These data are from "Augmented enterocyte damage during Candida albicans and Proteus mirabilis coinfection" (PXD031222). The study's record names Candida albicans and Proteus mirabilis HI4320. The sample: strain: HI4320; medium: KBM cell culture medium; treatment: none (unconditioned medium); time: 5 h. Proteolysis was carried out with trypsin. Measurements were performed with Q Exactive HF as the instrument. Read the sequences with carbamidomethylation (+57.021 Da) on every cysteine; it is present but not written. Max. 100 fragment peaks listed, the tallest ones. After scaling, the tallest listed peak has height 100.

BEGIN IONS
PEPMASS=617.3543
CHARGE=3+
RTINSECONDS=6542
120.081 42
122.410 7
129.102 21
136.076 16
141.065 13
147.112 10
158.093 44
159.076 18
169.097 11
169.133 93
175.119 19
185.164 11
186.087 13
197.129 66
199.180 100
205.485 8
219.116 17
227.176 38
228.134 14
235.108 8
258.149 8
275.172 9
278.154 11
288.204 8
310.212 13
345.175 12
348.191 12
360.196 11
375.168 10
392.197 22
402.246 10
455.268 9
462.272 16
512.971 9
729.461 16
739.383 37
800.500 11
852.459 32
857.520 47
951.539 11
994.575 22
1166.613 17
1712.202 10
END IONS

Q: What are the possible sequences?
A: IIVSGTIGDHGATILNLR, probability 0.99

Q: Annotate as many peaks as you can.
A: 199.180 -> a2, 857.520 -> y8, 158.093 -> y1-NH3, 227.176 -> b2, 994.575 -> y9, 175.119 -> y1, 729.461 -> y6, 345.175 -> VSGT internal, 800.500 -> y7, 402.246 -> y3, 288.204 -> y2

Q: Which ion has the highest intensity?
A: What appears at m/z 199.180 is a2, namely the first 2 residues (II), charge 1+, minus CO.

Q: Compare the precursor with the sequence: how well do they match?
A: The m/z calculates to 617.3547, so the error is -0.6 ppm.